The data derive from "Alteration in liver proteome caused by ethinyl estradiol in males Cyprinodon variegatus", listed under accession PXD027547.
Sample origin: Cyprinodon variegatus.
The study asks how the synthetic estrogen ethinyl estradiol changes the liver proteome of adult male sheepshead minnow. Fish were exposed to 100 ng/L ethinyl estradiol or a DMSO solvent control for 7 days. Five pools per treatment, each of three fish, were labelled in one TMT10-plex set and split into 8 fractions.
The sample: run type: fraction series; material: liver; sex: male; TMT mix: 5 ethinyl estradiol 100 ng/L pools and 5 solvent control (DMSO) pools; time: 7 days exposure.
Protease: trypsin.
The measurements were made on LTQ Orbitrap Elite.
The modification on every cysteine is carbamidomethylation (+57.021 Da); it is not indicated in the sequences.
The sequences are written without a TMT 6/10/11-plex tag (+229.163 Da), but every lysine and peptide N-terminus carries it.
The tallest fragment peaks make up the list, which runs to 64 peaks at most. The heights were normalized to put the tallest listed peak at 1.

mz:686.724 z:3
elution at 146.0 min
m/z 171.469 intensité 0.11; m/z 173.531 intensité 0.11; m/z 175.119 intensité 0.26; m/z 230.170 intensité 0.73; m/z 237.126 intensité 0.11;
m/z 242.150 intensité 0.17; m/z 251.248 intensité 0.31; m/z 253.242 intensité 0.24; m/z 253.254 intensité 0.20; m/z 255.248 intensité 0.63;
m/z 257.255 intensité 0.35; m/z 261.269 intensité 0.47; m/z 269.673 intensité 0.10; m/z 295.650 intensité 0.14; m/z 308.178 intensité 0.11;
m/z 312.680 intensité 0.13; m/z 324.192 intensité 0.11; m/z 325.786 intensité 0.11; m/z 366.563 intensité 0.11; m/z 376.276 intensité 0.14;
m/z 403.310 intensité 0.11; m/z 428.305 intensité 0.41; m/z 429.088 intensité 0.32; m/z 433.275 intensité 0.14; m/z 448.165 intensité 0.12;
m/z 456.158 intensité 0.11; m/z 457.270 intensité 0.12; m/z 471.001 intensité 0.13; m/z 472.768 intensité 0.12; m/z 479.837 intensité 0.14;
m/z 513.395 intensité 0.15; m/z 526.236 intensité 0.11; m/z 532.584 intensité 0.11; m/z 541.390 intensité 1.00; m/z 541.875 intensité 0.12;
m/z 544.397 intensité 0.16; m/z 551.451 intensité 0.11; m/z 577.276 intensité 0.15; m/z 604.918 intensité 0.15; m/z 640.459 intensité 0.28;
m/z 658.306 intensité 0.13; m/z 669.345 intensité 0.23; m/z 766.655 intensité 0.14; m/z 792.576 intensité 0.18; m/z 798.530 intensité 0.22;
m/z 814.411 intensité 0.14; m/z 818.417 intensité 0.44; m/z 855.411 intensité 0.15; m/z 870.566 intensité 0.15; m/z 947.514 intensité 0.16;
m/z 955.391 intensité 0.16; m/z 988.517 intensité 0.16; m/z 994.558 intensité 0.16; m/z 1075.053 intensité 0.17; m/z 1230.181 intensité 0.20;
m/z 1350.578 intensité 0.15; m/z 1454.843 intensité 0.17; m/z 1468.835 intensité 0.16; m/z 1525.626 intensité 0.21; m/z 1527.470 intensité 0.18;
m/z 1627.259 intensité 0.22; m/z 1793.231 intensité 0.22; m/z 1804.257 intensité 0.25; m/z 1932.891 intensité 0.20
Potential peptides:
#1 VVIVTGANSGIGLALCER: 90%
Elemental formula: C86[13C]4H157N24[15N]O27S
Backbone bonds with an ion: 8 of 17
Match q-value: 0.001
Protein's organism: Cyprinodon variegatus
Precursor neutral mass: 2057.150 Da
Order not shown by the fragments: V1-V2, T5-G6, A7-S9, G10-I11, G12-A14, L15-E17
Assigned peaks:
541.390	b3+
230.170	cleaved tag
818.417	y7+
428.305	b2+
640.459	b4+
175.119	y1+
798.530	b6+
242.150	int GLA
988.517	y9+
577.276	y4+
513.395	a3+